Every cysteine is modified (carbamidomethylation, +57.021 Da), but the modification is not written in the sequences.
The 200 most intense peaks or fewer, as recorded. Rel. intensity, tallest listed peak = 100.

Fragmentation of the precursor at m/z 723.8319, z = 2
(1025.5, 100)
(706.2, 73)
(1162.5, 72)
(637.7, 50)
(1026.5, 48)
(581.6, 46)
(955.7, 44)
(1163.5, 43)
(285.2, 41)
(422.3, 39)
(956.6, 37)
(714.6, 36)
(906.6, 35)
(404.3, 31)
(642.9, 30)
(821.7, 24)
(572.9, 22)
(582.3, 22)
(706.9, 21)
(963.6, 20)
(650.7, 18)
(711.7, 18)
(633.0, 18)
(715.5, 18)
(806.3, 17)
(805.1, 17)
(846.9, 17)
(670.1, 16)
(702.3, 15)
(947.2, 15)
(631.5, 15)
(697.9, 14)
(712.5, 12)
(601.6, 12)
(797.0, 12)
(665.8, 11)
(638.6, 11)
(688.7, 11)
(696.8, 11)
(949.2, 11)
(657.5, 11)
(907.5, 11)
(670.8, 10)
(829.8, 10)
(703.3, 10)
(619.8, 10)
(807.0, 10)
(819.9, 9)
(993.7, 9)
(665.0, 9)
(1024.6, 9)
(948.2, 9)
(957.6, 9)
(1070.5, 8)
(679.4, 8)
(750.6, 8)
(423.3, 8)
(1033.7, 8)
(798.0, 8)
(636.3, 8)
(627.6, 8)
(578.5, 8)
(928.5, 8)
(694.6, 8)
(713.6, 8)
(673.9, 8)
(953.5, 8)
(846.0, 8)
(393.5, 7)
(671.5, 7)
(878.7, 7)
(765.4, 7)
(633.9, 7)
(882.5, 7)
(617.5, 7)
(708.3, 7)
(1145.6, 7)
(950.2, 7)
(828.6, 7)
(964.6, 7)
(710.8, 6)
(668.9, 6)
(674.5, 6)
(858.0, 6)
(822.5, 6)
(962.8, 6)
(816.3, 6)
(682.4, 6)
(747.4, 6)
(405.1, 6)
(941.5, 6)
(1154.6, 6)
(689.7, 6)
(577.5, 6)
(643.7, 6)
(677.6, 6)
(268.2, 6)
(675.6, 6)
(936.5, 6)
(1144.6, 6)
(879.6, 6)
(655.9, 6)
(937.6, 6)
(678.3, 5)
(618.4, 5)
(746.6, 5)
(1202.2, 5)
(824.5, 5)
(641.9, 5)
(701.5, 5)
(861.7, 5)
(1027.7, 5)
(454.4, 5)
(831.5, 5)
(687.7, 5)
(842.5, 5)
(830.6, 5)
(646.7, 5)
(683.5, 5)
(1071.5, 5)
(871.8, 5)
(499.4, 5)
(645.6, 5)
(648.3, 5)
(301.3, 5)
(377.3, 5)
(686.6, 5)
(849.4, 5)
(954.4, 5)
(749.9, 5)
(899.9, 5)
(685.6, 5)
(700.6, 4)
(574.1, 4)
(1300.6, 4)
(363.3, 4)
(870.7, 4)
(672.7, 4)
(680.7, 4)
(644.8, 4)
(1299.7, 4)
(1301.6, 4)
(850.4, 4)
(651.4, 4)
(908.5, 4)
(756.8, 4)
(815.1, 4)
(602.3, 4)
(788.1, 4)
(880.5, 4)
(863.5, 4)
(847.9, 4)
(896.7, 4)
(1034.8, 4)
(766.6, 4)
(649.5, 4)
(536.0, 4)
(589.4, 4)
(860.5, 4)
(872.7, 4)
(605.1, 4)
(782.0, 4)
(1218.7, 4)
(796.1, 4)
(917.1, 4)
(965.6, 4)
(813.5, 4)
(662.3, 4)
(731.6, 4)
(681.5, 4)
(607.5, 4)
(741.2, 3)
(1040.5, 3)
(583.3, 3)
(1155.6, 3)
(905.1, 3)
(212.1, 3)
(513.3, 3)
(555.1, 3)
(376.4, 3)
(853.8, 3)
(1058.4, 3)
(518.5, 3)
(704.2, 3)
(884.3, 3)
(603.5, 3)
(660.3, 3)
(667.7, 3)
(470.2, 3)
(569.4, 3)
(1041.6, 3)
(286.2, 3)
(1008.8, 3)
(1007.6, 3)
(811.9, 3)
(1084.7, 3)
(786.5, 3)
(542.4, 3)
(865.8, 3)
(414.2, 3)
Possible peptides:
  FHHPYSWDMVK: very strong, 98%
Molecular formula: C69H91N17O16S
Matched intensity: 28%
Backbone bonds with an ion: 8 of 10
Order not shown by the fragments: W7-D8, M9-V10
What each peak is: 285.2 -> b2, 377.3 -> y3, 404.3 -> b3-18, 405.1 -> b3-18 13C, 422.3 -> b3, 423.3 -> b3 13C, 581.6 -> y9(2+), 660.3 -> y5-18, 678.3 -> y5, 682.4 -> b5, 714.6 -> parent-18(2+), 747.4 -> y6-18, 765.4 -> y6, 766.6 -> y6 13C, 928.5 -> y7, 1025.5 -> y8, 1026.5 -> y8 13C, 1070.5 -> b8, 1071.5 -> b8 13C, 1144.6 -> y9-18, 1145.6 -> y9-17, 1162.5 -> y9, 1163.5 -> y9 13C, 1299.7 -> y10, 1300.6 -> b10, 1301.6 -> b10 13C

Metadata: organism=Magallana gigas. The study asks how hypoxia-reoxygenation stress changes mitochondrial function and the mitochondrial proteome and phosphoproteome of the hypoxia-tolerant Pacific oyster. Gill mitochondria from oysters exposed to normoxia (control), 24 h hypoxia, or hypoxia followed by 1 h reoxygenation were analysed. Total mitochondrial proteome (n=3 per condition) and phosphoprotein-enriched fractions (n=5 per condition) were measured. Recorded for this sample: material: gill mitochondria; extract: phosphoprotein-enriched mitochondrial proteins. The peptides come from proteins digested with trypsin. Low-resolution MS/MS; allow 0.5 m/z on fragment masses.